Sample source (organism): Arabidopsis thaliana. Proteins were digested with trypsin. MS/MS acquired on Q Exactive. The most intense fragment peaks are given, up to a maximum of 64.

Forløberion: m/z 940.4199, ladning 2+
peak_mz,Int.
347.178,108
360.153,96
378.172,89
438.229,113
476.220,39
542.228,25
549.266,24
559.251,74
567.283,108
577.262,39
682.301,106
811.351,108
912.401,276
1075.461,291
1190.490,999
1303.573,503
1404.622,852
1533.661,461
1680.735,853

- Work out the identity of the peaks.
  438.229: y3, 567.283: y4, 682.301: y5, 811.351: y6, 912.401: y7, 1075.461: y8, 1190.490: y9, 1303.573: y10, 1404.622: y11, 1533.661: y12, 1680.735: y13, 347.178: b3, 476.220: b4, 577.262: b5, 549.266: y4-H2O, 559.251: b5-H2O

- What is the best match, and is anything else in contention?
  {"AQFETIDYTEDEYQK": 0.99}

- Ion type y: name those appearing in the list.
  y3, y4, y5, y6, y7, y8, y9, y10, y11, y12 and y13.

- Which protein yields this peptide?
  4-hydroxy-3-methylbut-2-en-1-yl diphosphate synthase (ferredoxin), chloroplastic (ISPG, F4K0E8), residues 196 to 210; number of other genes with the same peptide: 2.

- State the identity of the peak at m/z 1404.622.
  The ion y11 gives the peak at m/z 1404.622; it corresponds to the last 11 residues (TIDYTEDEYQK), charge 1+.

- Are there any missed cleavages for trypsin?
  None present.